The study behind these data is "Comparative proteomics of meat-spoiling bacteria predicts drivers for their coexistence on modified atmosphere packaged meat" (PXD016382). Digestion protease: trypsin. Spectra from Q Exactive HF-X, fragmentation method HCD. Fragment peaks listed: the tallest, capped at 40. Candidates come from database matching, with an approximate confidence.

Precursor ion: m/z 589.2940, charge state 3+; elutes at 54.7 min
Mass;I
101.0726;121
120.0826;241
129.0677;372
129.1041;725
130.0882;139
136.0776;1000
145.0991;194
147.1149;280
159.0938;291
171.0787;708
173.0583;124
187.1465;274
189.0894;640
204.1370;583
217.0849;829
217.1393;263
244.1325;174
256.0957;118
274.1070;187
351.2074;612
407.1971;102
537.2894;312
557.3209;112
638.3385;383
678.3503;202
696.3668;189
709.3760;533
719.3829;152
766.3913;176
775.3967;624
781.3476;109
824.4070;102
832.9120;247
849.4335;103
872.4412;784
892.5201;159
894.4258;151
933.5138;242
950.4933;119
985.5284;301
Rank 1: TDGTYDKIYATWFGK (0.99)
Mods: none
Molecular formula: C83H116N18O25
Calculated monoisotopic mass: 1764.8359 Da
Error: +13.7 ppm
From protein: Amino acid ABC transporter substrate-binding protein (RAK27_16340, A0AAW9JXA4)
Taxon: Carnobacterium maltaromaticum
Precursor neutral mass: 1764.860 Da
Identified fragments:
| m/z | ion |
|---|---|
| 120.0826 | immonium F |
| 129.1041 | y1-H2O |
| 130.0882 | y1-NH3 |
| 136.0776 | immonium Y |
| 147.1149 | y1 |
| 159.0938 | immonium W |
| 173.0583 | DG internal |
| 189.0894 | a2 |
| 204.1370 | y2 |
| 217.0849 | b2 |
| 244.1325 | DK internal |
| 256.0957 | b3-H2O |
| 274.1070 | b3 |
| 351.2074 | y3 |
| 407.1971 | YDK internal |
| 537.2894 | y4 |
| 557.3209 | y9^2 |
| 638.3385 | y5 |
| 696.3668 | y11^2 |
| 709.3760 | y6 |
| 766.3913 | y13-H2O^2 |
| 775.3967 | y13^2 |
| 781.3476 | b7 |
| 824.4070 | y14-NH3^2 |
| 832.9120 | y14^2 |
| 872.4412 | y7 |
| 894.4258 | b8 |
| 985.5284 | y8 |